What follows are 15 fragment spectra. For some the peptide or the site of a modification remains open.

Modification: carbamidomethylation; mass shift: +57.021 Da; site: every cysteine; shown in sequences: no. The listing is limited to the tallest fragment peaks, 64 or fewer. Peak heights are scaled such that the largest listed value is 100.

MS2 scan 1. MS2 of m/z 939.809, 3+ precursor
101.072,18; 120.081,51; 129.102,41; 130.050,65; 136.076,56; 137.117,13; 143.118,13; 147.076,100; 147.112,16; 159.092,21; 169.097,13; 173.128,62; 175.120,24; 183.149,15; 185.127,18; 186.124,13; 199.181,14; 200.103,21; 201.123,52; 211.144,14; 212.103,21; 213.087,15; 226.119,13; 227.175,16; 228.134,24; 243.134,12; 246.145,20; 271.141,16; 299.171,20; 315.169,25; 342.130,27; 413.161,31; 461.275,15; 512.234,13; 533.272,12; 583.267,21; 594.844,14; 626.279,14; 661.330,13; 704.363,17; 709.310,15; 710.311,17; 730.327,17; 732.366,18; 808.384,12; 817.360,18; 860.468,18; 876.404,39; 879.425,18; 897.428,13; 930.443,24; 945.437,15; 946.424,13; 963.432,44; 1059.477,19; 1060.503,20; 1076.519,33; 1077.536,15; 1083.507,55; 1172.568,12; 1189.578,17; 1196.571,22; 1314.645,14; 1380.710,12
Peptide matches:
1. SINPDEAVAYGAAVQAAILSGDKSENVQ [highly likely]
Calculated monoisotopic mass: 2816.3828 Da
Order not shown by the fragments: S1-I2, P4-A9, G11-I18, G21-D22, K23-N26
Identified fragments:
101.072: imm(Q)
130.050: y(1)-NH3
136.076: imm(Y)
147.076: y(1)
173.128: a(2)
185.127: int AI
199.181: int IL-CO
200.103: int QA
201.123: b(2)
212.103: int NP
213.087: int PD
227.175: int IL
228.134: y(2)-H2O
246.145: y(2)
271.141: int QAA
299.171: int AVQ
315.169: b(3)
342.130: int PDE
512.234: int PDEAV
704.363: y(6)
709.310: b(7)-H2O
808.384: b(8)-H2O
876.404: y(8)
879.425: b(9)-H2O
897.428: b(9)
945.437: y(9)-H2O
963.432: y(9)
1060.503: b(10)
1076.519: y(10)
1172.568: y(11)-NH3
1314.645: y(13)-NH3

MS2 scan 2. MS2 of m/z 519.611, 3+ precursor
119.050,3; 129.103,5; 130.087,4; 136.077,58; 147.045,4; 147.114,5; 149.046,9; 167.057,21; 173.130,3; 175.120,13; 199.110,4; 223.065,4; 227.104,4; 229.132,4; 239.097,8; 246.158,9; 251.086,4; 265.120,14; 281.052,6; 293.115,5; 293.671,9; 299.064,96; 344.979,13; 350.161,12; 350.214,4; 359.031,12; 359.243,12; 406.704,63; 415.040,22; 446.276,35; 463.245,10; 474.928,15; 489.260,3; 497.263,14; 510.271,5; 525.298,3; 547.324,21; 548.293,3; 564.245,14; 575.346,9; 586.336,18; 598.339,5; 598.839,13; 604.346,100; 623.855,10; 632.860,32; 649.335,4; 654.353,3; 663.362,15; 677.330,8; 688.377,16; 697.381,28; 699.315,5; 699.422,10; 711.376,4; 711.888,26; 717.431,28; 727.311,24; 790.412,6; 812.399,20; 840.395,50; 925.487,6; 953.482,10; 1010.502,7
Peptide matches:
1. YEDRYLLGTSLAR [almost certain]
Calculated monoisotopic mass: 1555.7995 Da
Order not shown by the fragments: none
Identified fragments:
136.077: imm(Y)
175.120: y(1)
229.132: y(2)-NH3
246.158: y(2)
265.120: a(2)
293.115: b(2)
293.671: y(6)-H2O++
350.214: y(7)-H2O++
359.243: y(3)
446.276: y(4)
547.324: y(5)
564.245: b(4)
575.346: y(10)++
586.336: y(6)-H2O
604.346: y(6)
623.855: y(11)-H2O++
632.860: y(11)++
688.377: y(12)-H2O++
697.381: y(12)++
699.315: a(5)
699.422: y(7)-H2O
717.431: y(7)
727.311: b(5)
812.399: a(6)
840.395: b(6)
925.487: a(7)
953.482: b(7)
1010.502: b(8)

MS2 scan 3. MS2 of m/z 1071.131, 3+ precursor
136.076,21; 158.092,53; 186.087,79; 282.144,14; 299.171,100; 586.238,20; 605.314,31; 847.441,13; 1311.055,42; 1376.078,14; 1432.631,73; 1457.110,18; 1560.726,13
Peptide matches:
1. NAIYEPTEEECEWKPDEEDEISEELK [highly likely]
Calculated monoisotopic mass: 3210.3711 Da
Order not shown by the fragments: N1-A2, Y4-E5, P6-W13, P15-D19, E20-I21, S22-K26
Identified fragments:
136.076: imm(Y)
158.092: a(2)
186.087: b(2)
282.144: b(3)-NH3
299.171: b(3)
586.238: int PTEEE
605.314: y(5)
847.441: y(7)
1311.055: y(21)++
1432.631: y(12)
1457.110: y(23)++
1560.726: y(13)

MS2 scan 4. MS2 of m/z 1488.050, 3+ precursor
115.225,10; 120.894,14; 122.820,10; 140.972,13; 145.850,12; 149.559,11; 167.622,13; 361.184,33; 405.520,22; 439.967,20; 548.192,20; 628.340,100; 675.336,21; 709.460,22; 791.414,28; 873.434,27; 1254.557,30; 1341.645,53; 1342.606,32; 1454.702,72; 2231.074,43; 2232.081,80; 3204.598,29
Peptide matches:
1. IHETTYNSIMKCDIDIRKDLYANNVLSGGTTM[Oxidation]YPGIADR [about even]
Identified fragments:
361.184: y(3)
628.340: y(6)
791.414: y(7)
1254.557: y(12)
1454.702: y(14)

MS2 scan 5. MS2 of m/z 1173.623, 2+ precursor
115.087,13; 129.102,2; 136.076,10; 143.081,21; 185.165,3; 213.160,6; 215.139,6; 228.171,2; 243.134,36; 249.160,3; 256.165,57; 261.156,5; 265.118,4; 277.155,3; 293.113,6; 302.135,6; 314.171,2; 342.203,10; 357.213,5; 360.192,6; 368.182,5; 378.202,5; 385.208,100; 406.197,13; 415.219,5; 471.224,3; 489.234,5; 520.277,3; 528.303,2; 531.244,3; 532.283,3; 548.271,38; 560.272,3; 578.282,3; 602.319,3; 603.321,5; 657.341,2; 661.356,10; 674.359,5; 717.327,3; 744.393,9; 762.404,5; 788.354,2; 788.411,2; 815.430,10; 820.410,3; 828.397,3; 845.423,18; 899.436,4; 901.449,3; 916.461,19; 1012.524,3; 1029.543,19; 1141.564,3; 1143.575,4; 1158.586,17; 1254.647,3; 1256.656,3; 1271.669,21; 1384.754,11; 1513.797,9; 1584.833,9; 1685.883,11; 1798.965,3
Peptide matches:
1. [Carbamyl]-VLEYLTAEILELAGNAARDNK [almost certain]
Calculated monoisotopic mass: 2345.2227 Da
Order not shown by the fragments: G14-N15, R18-D19, N20-K21
Identified fragments:
115.087: a(1)
129.102: y(1)-H2O
136.076: imm(Y)
143.081: b(1)
215.139: int LT
228.171: a(2)
243.134: int LE
249.160: int YL-CO
256.165: b(2)
261.156: y(2)
265.118: int EY-CO
277.155: int YL
293.113: int EY
302.135: int TAE
314.171: int AEI
357.213: a(3)
360.192: int YLT-H2O
378.202: int YLT
385.208: b(3)
406.197: int LEY
415.219: int LTAE
520.277: a(4)
532.283: y(4)
548.271: b(4)
603.321: y(5)
661.356: b(5)
674.359: y(6)
744.393: b(6)-H2O
762.404: b(6)
815.430: b(7)-H2O
828.397: y(8)-NH3
845.423: y(8)
899.436: y(9)-NH3
916.461: y(9)
1012.524: y(10)-NH3
1029.543: y(10)
1141.564: y(11)-NH3
1158.586: y(11)
1254.647: y(12)-NH3
1271.669: y(12)
1384.754: y(13)
1513.797: y(14)
1584.833: y(15)
1685.883: y(16)
1798.965: y(17)

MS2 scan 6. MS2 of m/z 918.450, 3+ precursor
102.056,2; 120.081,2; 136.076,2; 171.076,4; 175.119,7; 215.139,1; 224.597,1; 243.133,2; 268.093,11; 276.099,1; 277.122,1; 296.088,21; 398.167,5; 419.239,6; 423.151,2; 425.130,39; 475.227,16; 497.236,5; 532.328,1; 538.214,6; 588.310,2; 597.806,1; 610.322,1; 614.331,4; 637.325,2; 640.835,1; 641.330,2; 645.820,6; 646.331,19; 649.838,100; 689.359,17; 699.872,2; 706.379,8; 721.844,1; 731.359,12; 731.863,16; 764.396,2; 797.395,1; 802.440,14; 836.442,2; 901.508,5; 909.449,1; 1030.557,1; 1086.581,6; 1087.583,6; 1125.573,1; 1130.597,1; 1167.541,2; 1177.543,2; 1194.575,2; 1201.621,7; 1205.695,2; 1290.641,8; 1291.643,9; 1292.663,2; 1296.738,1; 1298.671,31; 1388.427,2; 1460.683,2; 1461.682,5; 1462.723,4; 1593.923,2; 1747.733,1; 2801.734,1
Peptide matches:
1. TAASSSSLEKSYELPDGQVITIGNER with an M+1 precursor [highly likely]
Calculated monoisotopic mass: 2751.3563 Da
Order not shown by the fragments: T1-A2, A3-E13, G17-Q18, G23-E25
Identified fragments:
102.056: imm(E)
136.076: imm(Y)
175.119: y(1)
215.139: int IT
243.133: int LE
398.167: int PDGQ
475.227: y(4)
497.236: int PDGQV
588.310: y(5)
610.322: int PDGQVI
640.835: y(12)-H2O++
641.330: y(12)-NH3++
649.838: y(12)++
689.359: y(6)
706.379: y(13)++
802.440: y(7)
901.508: y(8)
1086.581: y(10)
1087.583: y(10) iso1
1194.575: b(12)-H2O
1201.621: y(11)
1290.641: y(24)++
1298.671: y(12)

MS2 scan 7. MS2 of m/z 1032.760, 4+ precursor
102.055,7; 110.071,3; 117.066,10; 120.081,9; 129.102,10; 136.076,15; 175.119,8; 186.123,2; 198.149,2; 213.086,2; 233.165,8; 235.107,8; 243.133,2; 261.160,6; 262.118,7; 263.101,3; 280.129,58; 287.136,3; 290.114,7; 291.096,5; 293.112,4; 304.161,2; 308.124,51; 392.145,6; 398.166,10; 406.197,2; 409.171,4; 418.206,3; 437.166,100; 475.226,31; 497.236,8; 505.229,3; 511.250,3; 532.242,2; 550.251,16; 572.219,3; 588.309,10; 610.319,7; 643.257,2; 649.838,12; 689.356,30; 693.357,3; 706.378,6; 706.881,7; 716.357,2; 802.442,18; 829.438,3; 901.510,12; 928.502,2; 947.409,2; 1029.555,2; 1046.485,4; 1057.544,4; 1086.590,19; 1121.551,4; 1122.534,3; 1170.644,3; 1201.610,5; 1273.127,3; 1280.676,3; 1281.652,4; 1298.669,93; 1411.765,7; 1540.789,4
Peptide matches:
1. YVALDFEQEMVRAAASSSPERSYELPDGQVITIGNER [highly likely]
Calculated monoisotopic mass: 4126.9906 Da
Order not shown by the fragments: Y1-Y23, G28-Q29
Identified fragments:
102.055: imm(E)
120.081: imm(F)
136.076: imm(Y)
175.119: y(1)
213.086: int PD
235.107: int DF-CO
243.133: int EL
263.101: int DF
287.136: y(2)-NH3
293.112: int YE
304.161: y(2)
392.145: int DFE
398.166: int PDGQ
406.197: int YEL
418.206: y(3)
475.226: y(4)
497.236: int PDGQV
505.229: int LDFE
588.309: y(5)
610.319: int PDGQVI
649.838: y(12)++
689.356: y(6)
706.378: y(13)++
706.881: y(13)++ iso1
802.442: y(7)
901.510: y(8)
1086.590: y(10)
1121.551: y(20)-H2O++
1201.610: y(11)
1281.652: y(12)-NH3
1298.669: y(12)
1411.765: y(13)
1540.789: y(14)

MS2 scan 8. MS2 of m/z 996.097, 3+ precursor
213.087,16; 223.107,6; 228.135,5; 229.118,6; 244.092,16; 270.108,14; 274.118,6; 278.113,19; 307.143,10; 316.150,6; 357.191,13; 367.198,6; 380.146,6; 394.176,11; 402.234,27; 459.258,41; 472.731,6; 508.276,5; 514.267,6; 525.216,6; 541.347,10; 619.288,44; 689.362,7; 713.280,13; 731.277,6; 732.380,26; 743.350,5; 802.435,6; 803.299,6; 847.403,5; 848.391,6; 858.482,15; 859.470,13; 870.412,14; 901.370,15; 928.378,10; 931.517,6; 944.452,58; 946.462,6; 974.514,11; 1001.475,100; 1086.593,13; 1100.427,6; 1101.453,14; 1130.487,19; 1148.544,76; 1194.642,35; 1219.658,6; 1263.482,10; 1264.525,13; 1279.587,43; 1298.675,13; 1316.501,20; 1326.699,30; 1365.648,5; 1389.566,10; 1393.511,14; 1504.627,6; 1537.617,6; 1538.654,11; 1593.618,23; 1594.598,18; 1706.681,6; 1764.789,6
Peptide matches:
1. SLDQTDMHGDSEYNIMFGPDICGPGTK with an M+1 precursor [highly likely]
Calculated monoisotopic mass: 2984.2627 Da
Order not shown by the fragments: S1-D3, Q4-H8, G9-D10, S11-E12, Y13-N14, P24-K27
Identified fragments:
213.087: int PD
228.135: int NI
229.118: int LD
244.092: int DQ
270.108: int GPD
278.113: int YN
316.150: b(3)
380.146: int SEY
402.234: y(4)
459.258: y(5)
472.731: y(9)++
619.288: y(6)
731.277: b(13)-H2O++
732.380: y(7)
847.403: y(8)
928.378: b(8)
944.452: y(9)
1001.475: y(10)
1100.427: b(10)
1148.544: y(11)
1279.587: y(12)
1316.501: b(12)
1593.618: b(14)
1706.681: b(15)

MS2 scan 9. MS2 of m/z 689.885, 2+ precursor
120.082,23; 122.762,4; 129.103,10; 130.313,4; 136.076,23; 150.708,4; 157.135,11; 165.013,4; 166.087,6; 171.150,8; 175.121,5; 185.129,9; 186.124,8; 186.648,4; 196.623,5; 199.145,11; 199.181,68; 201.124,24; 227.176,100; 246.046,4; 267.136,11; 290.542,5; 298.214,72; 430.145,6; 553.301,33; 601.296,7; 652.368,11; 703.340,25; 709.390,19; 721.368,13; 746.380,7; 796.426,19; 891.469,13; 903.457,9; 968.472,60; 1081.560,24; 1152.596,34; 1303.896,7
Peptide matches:
1. LLALGDSGVGKTTF [almost certain]
Calculated monoisotopic mass: 1377.7504 Da
Order not shown by the fragments: G5-D6, G10-T12
Identified fragments:
120.082: imm(F)
157.135: int LA-CO
166.087: y(1)
185.129: int LA
186.124: int GK
199.181: a(2)
227.176: b(2)
267.136: y(2)
298.214: b(3)
553.301: y(5)
652.368: y(6)
709.390: y(7)
796.426: y(8)
968.472: y(10)
1081.560: y(11)
1152.596: y(12)

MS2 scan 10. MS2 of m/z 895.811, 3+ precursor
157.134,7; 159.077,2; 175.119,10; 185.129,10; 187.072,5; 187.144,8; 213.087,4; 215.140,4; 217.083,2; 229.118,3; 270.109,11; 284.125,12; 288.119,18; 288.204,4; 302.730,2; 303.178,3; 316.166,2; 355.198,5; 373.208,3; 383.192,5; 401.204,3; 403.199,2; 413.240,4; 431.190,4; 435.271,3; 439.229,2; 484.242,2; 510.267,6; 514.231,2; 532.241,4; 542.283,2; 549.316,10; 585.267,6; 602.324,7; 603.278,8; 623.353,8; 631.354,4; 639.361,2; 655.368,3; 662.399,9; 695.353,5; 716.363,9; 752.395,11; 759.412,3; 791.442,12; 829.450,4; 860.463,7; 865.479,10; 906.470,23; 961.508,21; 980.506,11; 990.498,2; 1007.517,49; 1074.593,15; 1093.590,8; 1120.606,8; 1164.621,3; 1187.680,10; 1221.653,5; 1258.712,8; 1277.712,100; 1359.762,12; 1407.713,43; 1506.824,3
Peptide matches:
1. LRDYQELM[Oxidation]NTKLALDLEIATYR [highly likely]
Calculated monoisotopic mass: 2684.3844 Da
Order not shown by the fragments: L1-E6, L7-K11, T20-Y21
Identified fragments:
175.119: y(1)
303.178: y(5)-H2O++
403.199: b(6)++
413.240: int LALD
439.229: y(3)
510.267: y(4)
623.353: y(5)
639.361: y(11)++
752.395: y(6)
865.479: y(7)
980.506: y(8)
1093.590: y(9)
1164.621: y(10)
1277.712: y(11)

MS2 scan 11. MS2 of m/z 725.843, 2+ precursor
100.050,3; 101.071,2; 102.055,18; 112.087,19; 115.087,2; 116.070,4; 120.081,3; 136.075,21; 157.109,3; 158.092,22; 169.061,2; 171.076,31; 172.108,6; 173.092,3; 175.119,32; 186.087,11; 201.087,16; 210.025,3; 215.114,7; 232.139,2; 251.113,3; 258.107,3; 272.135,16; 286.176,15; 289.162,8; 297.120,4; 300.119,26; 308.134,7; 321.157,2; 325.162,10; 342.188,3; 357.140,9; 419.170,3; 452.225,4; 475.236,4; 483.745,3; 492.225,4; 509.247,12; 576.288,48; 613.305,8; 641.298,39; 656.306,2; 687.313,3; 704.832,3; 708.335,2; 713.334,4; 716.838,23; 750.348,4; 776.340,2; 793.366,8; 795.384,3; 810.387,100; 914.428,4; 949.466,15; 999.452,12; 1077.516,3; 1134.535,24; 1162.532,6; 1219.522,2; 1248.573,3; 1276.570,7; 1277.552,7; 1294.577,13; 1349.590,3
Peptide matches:
1. [Acetyl]-GAEGQRPGFGYGGR [almost certain]
Calculated monoisotopic mass: 1449.6749 Da
Order not shown by the fragments: G1-A2
Identified fragments:
101.071: imm(Q)
102.055: imm(E)
112.087: imm(R-NH3)
120.081: imm(F)
136.075: imm(Y)
157.109: y(1)-H2O
158.092: y(1)-NH3
171.076: b(2)
173.092: int AE-CO
175.119: y(1)
186.087: int GQ
201.087: int AE
215.114: y(2)-NH3
232.139: y(2)
258.107: int AEG
272.135: y(3)-NH3
289.162: y(3)
300.119: b(3)
342.188: int GQR
357.140: b(4)
452.225: y(4)
475.236: y(9)-NH3++
483.745: y(9)++
492.225: y(5)-NH3
509.247: y(5)
576.288: y(11)++
613.305: a(6)
641.298: b(6)
656.306: y(6)
713.334: y(7)
716.838: precursor-H2O++
793.366: y(8)-NH3
810.387: y(8)
949.466: y(9)-NH3
999.452: b(10)
1077.516: y(10)-NH3
1134.535: y(11)-NH3
1162.532: b(11)
1248.573: a(13)
1276.570: b(13)

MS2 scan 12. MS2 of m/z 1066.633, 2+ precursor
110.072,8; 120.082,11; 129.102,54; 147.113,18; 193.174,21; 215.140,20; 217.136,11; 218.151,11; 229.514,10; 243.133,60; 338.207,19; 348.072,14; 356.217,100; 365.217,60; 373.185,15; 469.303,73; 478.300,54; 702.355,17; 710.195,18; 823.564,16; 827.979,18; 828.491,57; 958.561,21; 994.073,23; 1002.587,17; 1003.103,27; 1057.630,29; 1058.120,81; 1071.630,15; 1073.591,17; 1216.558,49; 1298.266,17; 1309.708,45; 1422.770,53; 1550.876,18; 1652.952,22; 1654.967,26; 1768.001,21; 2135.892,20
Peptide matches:
1. [Acetyl]-KVAIKKLSRPFQSEIFAK [more likely than not]
2. KVAIK[Acetyl]KLSRPFQSEIFAK [less likely]
Identified fragments under the best match:
120.082: imm(F)
129.102: y(1)-H2O
147.113: y(1)
218.151: y(2)
365.217: y(3)
373.185: int PFQ
478.300: y(4)
823.564: b(7)
827.979: b(14)++
1057.630: precursor-H2O++
1058.120: precursor-NH3++
1309.708: y(11)
1422.770: y(12)
1550.876: y(13)
1654.967: b(14)

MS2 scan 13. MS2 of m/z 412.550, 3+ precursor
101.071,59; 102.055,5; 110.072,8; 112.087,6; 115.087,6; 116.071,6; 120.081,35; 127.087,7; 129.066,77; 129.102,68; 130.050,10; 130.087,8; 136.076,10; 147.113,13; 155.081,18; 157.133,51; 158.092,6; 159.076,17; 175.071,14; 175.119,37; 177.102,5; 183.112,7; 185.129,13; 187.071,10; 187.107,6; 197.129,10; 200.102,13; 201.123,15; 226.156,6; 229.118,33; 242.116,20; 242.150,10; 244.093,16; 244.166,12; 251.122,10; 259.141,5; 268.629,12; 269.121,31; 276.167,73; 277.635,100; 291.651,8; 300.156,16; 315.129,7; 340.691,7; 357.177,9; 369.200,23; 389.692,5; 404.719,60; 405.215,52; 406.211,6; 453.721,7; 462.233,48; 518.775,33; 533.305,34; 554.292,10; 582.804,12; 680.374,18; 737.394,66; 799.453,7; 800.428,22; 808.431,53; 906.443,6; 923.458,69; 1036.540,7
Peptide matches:
1. AGALN[Deamidated]AGFKETR [almost certain]
Calculated monoisotopic mass: 1234.6306 Da
Order not shown by the fragments: K9-E10
Identified fragments:
101.071: a(2)
102.055: imm(E)
112.087: imm(R-NH3)
120.081: imm(F)
129.066: b(2)
157.133: int AL-CO
158.092: y(1)-NH3
159.076: int N[Deamidated]A-CO
175.119: y(1)
185.129: int AL
187.071: int N[Deamidated]A
200.102: b(3)
201.123: int LN[Deamidated]-CO
229.118: int LN[Deamidated]
242.150: int GAL
244.093: int N[Deamidated]AG
259.141: y(2)-NH3
276.167: y(2)
300.156: int ALN[Deamidated]
340.691: y(5)++
357.177: int GALN[Deamidated]
369.200: y(6)++
404.719: y(7)++
405.215: int FKE
453.721: y(8)-NH3++
462.233: y(8)++
518.775: y(9)++
533.305: y(4)
554.292: y(10)++
582.804: y(11)++
680.374: y(5)
737.394: y(6)
808.431: y(7)
923.458: y(8)
1036.540: y(9)

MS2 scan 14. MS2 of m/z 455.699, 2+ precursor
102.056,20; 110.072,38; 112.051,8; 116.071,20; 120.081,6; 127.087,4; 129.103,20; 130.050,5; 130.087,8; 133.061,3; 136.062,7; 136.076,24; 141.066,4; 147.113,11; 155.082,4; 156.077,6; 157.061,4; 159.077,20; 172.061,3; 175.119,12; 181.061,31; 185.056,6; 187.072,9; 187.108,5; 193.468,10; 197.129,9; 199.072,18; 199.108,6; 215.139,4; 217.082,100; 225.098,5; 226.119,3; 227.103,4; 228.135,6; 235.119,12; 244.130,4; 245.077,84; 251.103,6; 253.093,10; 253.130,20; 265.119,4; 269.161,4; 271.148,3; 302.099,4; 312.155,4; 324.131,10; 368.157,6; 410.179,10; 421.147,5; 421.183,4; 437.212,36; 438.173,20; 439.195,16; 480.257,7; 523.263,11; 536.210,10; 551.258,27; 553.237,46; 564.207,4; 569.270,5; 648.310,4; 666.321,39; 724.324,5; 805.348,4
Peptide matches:
1. DELNADHP [almost certain]
Calculated monoisotopic mass: 909.3828 Da
Order not shown by the fragments: D1-E2
Identified fragments:
102.056: imm(E)
110.072: imm(H)
116.071: y(1)
159.077: int AD-CO
187.072: int AD
217.082: a(2)
225.098: int DH-CO
228.135: int LN
235.119: y(2)-H2O
245.077: b(2)
253.093: int DH
253.130: y(2)
324.131: int ADH
368.157: y(3)
421.183: y(4)-H2O
438.173: int NADH
439.195: y(4)
536.210: y(5)-NH3
553.237: y(5)
648.310: y(6)-H2O
666.321: y(6)

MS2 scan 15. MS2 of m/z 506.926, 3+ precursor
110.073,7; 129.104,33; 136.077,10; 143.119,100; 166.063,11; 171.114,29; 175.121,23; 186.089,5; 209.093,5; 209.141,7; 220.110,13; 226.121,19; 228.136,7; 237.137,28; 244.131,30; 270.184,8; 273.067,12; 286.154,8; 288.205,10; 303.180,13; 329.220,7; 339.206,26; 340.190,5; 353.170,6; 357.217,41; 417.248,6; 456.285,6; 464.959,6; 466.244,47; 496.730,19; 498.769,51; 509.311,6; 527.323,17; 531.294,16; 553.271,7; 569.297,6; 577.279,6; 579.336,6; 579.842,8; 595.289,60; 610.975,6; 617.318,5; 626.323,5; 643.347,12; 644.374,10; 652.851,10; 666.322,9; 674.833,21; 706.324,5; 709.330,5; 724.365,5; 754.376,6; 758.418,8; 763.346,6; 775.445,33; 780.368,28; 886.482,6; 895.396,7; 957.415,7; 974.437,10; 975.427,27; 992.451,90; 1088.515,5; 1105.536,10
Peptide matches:
1. AVDKLPDGQEYQR [almost certain]
Calculated monoisotopic mass: 1517.7474 Da
Order not shown by the fragments: G8-Q9
Identified fragments:
136.077: imm(Y)
143.119: a(2)
171.114: b(2)
175.121: y(1)
186.089: int GQ
244.131: int DK
286.154: y(2)-NH3
303.180: y(2)
353.170: y(5)-H2O++
357.217: int DKL
456.285: int VDKL
466.244: y(3)
496.730: y(8)++
509.311: b(5)-H2O
527.323: b(5)
553.271: y(9)++
577.279: y(4)-H2O
595.289: y(4)
617.318: y(10)++
666.322: y(11)-NH3++
674.833: y(11)++
706.324: y(5)-NH3
724.365: y(12)++
763.346: y(6)-NH3
780.368: y(6)
895.396: y(7)
974.437: y(8)-H2O
975.427: y(8)-NH3
992.451: y(8)
1088.515: y(9)-NH3
1105.536: y(9)

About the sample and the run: Organism of origin: Homo sapiens. Ion dissociation was performed by HCD.